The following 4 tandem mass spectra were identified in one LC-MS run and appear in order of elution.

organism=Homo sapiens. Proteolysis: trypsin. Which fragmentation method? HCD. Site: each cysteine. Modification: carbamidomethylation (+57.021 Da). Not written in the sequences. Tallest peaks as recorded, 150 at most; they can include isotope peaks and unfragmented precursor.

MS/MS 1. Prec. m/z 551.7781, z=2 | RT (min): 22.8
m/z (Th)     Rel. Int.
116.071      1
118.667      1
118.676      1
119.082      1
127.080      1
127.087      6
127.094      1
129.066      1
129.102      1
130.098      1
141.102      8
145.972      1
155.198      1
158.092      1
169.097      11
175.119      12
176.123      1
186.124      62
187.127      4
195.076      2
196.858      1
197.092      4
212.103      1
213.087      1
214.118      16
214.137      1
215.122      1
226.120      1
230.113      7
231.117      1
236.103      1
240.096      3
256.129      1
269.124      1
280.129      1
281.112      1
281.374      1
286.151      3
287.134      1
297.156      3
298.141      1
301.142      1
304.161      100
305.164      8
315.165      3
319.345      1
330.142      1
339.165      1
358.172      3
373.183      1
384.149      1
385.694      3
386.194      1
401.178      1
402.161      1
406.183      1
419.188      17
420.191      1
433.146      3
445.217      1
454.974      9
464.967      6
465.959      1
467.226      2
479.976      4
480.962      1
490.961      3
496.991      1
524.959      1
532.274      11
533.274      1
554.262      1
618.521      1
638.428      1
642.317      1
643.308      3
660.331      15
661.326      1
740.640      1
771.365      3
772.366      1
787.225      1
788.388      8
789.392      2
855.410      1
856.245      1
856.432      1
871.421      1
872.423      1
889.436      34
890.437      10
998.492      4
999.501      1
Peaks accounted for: 158.09 y_1-NH3, 175.12 y_1, 176.12 y_1 13C, 186.12 a_2, 187.13 a_2 13C, 197.09 b_2-NH3, 212.10 internal-TQ-H2O, 214.12 b_2, 215.12 b_2 13C, 230.11 internal-TQ, 231.12 internal-TQ 13C, 286.15 y_2-H2O, 287.13 y_2-NH3, 297.16 b_3-H2O, 298.14 b_3-NH3, 304.16 y_2, 305.16 y_2 13C, 315.17 b_3, 358.17 internal-TQQ, 385.69 y_6-H2O++, 386.19 y_6-H2O++ 13C, 401.18 y_3-H2O, 402.16 y_3-NH3, 419.19 y_3, 420.19 y_3 13C, 445.22 y_7++, 532.27 y_4, 533.27 y_4 13C, 642.32 y_5-H2O, 643.31 y_5-NH3, 660.33 y_5, 771.37 y_6-NH3, 772.37 y_6-NH3 13C, 788.39 y_6, 789.39 y_6 13C, 871.42 y_7-H2O, 872.42 y_7-H2O 13C, 889.44 y_7, 890.44 y_7 13C
Candidate peptides:
1. NVTQQIN(+0.98)ER (prob. 99%)
Share of listed intensity explained: 79%

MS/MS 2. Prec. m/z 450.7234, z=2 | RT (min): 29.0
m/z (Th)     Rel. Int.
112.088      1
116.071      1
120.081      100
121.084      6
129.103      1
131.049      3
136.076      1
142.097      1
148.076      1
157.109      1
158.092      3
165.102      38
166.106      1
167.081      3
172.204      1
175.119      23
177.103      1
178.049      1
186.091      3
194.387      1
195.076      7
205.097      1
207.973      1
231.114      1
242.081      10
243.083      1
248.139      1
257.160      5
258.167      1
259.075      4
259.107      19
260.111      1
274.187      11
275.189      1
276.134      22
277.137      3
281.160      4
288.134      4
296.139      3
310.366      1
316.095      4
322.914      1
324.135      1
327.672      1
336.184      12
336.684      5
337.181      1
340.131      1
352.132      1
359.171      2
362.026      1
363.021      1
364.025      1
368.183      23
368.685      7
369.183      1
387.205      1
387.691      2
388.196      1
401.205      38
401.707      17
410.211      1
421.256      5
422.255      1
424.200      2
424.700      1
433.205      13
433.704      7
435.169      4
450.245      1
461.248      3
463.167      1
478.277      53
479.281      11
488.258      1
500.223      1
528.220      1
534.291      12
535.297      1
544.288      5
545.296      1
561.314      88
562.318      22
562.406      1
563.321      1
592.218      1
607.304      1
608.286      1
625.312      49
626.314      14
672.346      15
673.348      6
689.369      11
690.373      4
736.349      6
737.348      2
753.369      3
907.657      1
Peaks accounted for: 112.09 Imm-R-NH3, 120.08 Imm-F, 121.08 Imm-F 13C, 157.11 y_1-H2O, 158.09 y_1-NH3, 175.12 y_1, 177.10 internal-GF-CO, 205.10 internal-GF, 248.14 a_2, 257.16 y_2-NH3, 259.11 b_2-NH3, 260.11 b_2-NH3 13C, 274.19 y_2, 275.19 y_2 13C, 276.13 b_2, 277.14 b_2 13C, 352.13 internal-M(+15.99)GF, 359.17 b_3-CH4SO, 421.26 y_3, 422.26 y_3 13C, 461.25 y_4-NH3, 463.17 b_4-NH3, 478.28 y_4, 479.28 y_4 13C, 561.31 y_5-CH4SO, 562.32 y_5-CH4SO 13C, 563.32 y_5-CH4SO 13C2, 608.29 y_5-NH3, 625.31 y_5, 626.31 y_5 13C, 689.37 y_6-CH4SO, 690.37 y_6-CH4SO 13C, 736.35 y_6-NH3, 737.35 y_6-NH3 13C, 753.37 y_6
Candidate peptides:
1. FQM(+15.99)GFVR (prob. 99%)
Share of listed intensity explained: 63%

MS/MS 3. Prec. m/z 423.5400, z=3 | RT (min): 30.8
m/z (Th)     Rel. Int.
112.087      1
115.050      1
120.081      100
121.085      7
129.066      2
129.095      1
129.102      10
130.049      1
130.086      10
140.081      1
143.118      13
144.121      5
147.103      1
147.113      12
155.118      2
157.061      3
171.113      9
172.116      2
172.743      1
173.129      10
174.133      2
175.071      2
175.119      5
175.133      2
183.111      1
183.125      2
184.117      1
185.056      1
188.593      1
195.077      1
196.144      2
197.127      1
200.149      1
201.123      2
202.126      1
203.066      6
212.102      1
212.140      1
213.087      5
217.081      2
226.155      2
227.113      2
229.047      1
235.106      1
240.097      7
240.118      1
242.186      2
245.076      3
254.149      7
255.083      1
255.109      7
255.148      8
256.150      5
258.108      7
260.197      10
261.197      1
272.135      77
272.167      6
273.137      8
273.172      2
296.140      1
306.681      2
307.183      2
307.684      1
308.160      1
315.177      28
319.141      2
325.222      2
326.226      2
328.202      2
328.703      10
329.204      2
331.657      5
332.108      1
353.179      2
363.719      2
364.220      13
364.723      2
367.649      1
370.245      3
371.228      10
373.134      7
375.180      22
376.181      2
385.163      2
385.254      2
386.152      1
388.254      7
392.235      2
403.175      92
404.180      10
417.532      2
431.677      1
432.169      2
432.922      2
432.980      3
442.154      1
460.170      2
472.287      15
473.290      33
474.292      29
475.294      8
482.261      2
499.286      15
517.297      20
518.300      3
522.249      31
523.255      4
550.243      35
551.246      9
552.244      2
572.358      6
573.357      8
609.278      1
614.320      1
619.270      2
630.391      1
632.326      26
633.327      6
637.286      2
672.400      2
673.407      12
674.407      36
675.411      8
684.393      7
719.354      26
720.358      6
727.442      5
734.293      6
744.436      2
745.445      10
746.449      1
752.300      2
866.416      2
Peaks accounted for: 112.09 Imm-R-NH3, 120.08 Imm-F, 121.09 Imm-F 13C, 129.10 y_1-H2O, 130.09 y_1-NH3, 147.11 y_1, 175.07 internal-SD-CO, 185.06 internal-SD-H2O, 203.07 internal-SD, 217.08 internal-DE-CO, 235.11 internal-FS, 240.10 internal-EQ-H2O, 242.19 y_2-H2O, 245.08 internal-DE, 255.11 b_2-NH3, 258.11 internal-EQ, 260.20 y_2, 272.14 b_2, 273.14 b_2 13C, 319.14 b_5++, 332.11 internal-SDE, 367.65 b_6-H2O++, 370.25 y_3-H2O, 371.23 y_3-NH3, 373.13 internal-DEQ, 375.18 a_3, 376.18 a_3 13C, 385.16 b_3-H2O, 386.15 b_3-NH3, 388.25 y_3, 403.18 b_3, 404.18 b_3 13C, 417.53 precursor-H2O+++, 432.17 b_7-H2O++, 460.17 internal-SDEQ, 499.29 y_4-H2O, 517.30 y_4, 518.30 y_4 13C, 522.25 a_4, 523.26 a_4 13C, 550.24 b_4, 551.25 b_4 13C, 614.32 y_5-H2O, 619.27 b_5-H2O, 632.33 y_5, 633.33 y_5 13C, 719.35 y_6, 720.36 y_6 13C, 734.29 b_6-H2O, 752.30 b_6, 866.42 y_7
Candidate peptides:
1. RDMFSDEQLK (prob. 90%)
Share of listed intensity explained: 62%

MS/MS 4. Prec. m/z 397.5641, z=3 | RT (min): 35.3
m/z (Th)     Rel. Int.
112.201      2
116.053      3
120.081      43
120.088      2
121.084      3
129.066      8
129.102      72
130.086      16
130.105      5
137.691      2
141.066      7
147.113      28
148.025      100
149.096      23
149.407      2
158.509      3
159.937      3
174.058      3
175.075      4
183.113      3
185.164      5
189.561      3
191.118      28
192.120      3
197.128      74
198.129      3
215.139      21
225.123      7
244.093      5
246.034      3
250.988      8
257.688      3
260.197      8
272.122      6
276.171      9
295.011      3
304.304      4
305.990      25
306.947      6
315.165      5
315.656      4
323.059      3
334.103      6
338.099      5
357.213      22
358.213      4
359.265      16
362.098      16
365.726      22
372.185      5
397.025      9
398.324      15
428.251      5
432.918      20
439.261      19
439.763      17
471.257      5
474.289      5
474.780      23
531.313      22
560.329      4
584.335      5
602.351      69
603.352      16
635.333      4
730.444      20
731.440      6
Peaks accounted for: 120.08 Imm-F, 121.08 Imm-F 13C, 129.07 internal-AG, 129.10 y_1-H2O, 130.09 y_1-NH3, 130.11 y_1-H2O 13C, 147.11 y_1, 215.14 a_2, 225.12 b_2-H2O, 244.09 internal-AGD, 260.20 y_2, 272.12 internal-GDV, 276.17 internal-FK, 357.21 y_7-NH3++, 359.27 y_3, 365.73 y_7++, 372.19 internal-KAGD, 439.26 y_8++, 439.76 y_8++ 13C, 474.29 y_4, 474.78 y_9++, 531.31 y_5, 584.34 y_6-H2O, 602.35 y_6, 603.35 y_6 13C, 730.44 y_7
Candidate peptides:
1. ELAFKAGDVIK (prob. 99%)
Share of listed intensity explained: 53%